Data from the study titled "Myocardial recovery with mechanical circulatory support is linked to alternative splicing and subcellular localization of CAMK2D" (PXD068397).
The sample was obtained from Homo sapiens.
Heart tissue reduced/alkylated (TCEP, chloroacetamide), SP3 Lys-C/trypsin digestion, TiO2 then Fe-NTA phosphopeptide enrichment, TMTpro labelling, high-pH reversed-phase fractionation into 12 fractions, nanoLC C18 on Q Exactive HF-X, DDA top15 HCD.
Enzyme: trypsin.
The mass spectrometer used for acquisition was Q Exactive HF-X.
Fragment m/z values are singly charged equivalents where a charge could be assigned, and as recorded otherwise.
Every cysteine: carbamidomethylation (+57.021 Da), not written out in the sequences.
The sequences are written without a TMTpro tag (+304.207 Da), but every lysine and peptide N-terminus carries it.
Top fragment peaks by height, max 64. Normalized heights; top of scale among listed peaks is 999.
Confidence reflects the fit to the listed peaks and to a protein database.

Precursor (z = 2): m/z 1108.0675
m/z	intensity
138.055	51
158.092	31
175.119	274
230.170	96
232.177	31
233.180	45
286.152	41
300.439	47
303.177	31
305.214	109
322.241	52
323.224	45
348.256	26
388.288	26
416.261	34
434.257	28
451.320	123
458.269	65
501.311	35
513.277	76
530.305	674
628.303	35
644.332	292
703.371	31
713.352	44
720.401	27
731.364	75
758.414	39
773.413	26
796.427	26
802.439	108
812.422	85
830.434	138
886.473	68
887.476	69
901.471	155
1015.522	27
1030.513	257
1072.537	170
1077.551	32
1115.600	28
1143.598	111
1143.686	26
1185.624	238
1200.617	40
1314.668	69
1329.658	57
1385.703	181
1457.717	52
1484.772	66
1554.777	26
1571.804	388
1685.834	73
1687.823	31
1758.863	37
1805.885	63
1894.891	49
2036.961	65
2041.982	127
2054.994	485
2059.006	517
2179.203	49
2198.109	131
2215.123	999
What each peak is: 158.092 (y1-NH3) | 175.119 (y1) | 286.152 (y2-NH3) | 303.177 (y2) | 305.214 (tag ion) | 416.261 (y3) | 458.269 (b1) | 501.311 (a2) | 513.277 (y4-NH3) | 530.305 (y4) | 628.303 (y5-NH3) | 644.332 (b3) | 703.371 (a4) | 713.352 (b4-H2O) | 731.364 (b4) | 758.414 (y6) | 802.439 (a5) | 812.422 (b5-H2O) | 830.434 (b5) | 886.473 (y7) | 887.476 (y7 M+1) | 901.471 (b6) | 1015.522 (y8) | 1030.513 (b7) | 1072.537 (y9) | 1115.600 (a8) | 1143.598 (b8) | 1185.624 (y10) | 1200.617 (b9) | 1314.668 (y11) | 1329.658 (b10) | 1385.703 (y12) | 1457.717 (b11) | 1484.772 (y13) | 1554.777 (y14-NH3) | 1571.804 (y14) | 1685.834 (b13) | 2215.123 (precursor)
Sequences that fit:
1) H(ox)ADSVAELGEQIDNLQR | very likely
Mods: oxidation on H1
Precursor mass error: +0.1 ppm
Matched intensity: 70%
Bond coverage: 14 of 16
Measured neutral mass: 2214.120 Da